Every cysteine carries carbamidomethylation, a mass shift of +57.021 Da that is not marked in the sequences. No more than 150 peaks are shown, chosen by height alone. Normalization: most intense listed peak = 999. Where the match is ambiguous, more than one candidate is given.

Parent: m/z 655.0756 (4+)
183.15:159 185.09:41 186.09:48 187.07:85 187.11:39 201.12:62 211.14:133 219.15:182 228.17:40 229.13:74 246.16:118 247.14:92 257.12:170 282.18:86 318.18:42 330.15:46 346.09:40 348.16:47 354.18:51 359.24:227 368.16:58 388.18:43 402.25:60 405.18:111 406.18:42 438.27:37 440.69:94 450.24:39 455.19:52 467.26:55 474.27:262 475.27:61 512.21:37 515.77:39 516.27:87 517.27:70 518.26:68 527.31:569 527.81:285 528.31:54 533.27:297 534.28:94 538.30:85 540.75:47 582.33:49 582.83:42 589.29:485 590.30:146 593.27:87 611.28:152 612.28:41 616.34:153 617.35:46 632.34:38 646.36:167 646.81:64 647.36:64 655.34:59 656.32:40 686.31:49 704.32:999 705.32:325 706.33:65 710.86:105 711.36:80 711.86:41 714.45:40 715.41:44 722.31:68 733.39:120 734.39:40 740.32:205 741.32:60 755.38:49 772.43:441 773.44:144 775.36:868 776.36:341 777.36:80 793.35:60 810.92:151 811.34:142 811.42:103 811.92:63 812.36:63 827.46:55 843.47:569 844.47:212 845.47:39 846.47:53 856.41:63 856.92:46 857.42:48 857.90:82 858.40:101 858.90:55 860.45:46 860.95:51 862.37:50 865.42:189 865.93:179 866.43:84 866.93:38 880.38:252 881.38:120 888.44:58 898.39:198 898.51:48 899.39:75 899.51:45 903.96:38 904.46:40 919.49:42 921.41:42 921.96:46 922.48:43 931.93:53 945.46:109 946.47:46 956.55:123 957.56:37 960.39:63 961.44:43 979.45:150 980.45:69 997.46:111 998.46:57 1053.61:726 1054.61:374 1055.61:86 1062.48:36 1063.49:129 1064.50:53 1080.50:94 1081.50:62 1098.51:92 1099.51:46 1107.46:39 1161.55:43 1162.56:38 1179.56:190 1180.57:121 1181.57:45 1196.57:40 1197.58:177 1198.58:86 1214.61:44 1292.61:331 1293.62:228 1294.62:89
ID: ETHSGVEASVTVKPSYGLADDDIAR
Estimated confidence: 0.99
PTMs: none | Calculated monoisotopic mass: 2616.2667 Da | Mass error: +2.5 ppm | Matched intensity: 56% | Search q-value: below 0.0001 | Species: Cupriavidus necator | Observed mass: 2616.273 Da
Identified fragments:
mz,ion
704.32,y6
775.36,y7
589.29,y5
776.36,y7 iso1
1292.61,y12
705.32,y6 iso1
474.27,y4
880.38,b9-H2O
1293.62,y12 iso1
359.24,y3
740.32,b7
898.39,b9
1179.56,b12-H2O
865.42,b17++
865.93,b17++ iso1
1197.58,b12
611.28,b6
810.92,y15++
979.45,b10-H2O
590.30,y5 iso1
1180.57,b12-H2O iso1
881.38,b9-H2O iso1
246.16,y2
405.18,internal PSYG
997.46,b10
945.46,y9
710.86,y13++
811.42,y15++ iso1
1080.50,b11-H2O
440.69,b9-H2O++
1098.51,b11
1294.62,y12 iso2
593.27,b6-H2O
1198.58,b12 iso1
187.07,internal AD
866.43,b17++ iso2
777.36,y7 iso2
711.36,y13++ iso1
899.39,b9 iso1
229.13,y2-NH3
980.45,b10-H2O iso1
722.31,b7-H2O
518.26,internal PSYGL
706.33,y6 iso2
646.81,y12++
856.41,b17-H2O++
811.92,y15++ iso2
201.12,internal VT
1081.50,b11-H2O iso1
475.27,y4 iso1
741.32,b7 iso1
793.35,b8-H2O
368.16,b3
888.44,y8
998.46,b10 iso1
455.19,b4
860.95,y16++ iso1
755.38,b15++
686.31,y6-H2O
857.42,b17-H2O++ iso2
540.75,b11-H2O++
348.16,internal PSY
1099.51,b11 iso1
330.15,internal PSY-H2O
921.96,b18++
946.47,y9 iso1
856.92,b17-H2O++ iso1
860.45,y16++
1181.57,b12-H2O iso2
388.18,y7++
406.18,internal PSYG iso1
612.28,b6 iso1
185.09,internal PS
711.86,y13++ iso2
346.09,internal DDD
904.46,y17++ iso1
228.17,internal VK
187.11,internal SV
903.96,y17++
866.93,b17++ iso3
512.21,b5

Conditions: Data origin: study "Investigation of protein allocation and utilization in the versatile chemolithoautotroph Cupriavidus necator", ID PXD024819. Source species: Cupriavidus necator H16. Recorded for this sample: strain: H16 (DSM 428); genome: GCA_000009285.2; material: whole cells; setting: chemostat steady state; medium: minimal medium, ammonium limitation (fructose carbon source); dilution rate: 0.25 per hour. Proteolytic enzyme: trypsin. Note that the data were acquired on Q Exactive HF with HCD fragmentation.